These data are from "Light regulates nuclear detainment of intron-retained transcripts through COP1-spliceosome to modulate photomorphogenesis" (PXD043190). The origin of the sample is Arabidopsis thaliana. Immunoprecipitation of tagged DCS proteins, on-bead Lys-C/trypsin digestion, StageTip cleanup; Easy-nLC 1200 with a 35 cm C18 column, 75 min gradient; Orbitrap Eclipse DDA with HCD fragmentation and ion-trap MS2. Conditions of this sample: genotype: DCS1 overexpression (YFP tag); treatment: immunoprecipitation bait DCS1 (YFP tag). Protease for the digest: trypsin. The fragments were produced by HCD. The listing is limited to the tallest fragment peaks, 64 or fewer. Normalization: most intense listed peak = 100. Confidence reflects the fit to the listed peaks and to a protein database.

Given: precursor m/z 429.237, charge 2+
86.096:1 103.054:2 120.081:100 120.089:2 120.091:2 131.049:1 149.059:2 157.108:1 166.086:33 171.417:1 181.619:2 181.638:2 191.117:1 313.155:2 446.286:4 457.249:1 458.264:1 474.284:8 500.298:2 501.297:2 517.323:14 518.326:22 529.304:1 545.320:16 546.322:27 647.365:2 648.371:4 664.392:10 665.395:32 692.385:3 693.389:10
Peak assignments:
86.096  imm(L/I)
120.081  imm(F)
166.086  y1
313.155  y2
446.286  a4
474.284  b4
517.323  a5
545.320  b5
664.392  a6
692.385  b6
Possible peptides: {"RLGFAFF": "85%", "something unlisted": "15%"}
Theoretical neutral mass: 856.4596 Da
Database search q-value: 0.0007
Protein's organism: Arabidopsis thaliana
Termini: one end was not made by the enzyme
Order not shown by the fragments: R1-F4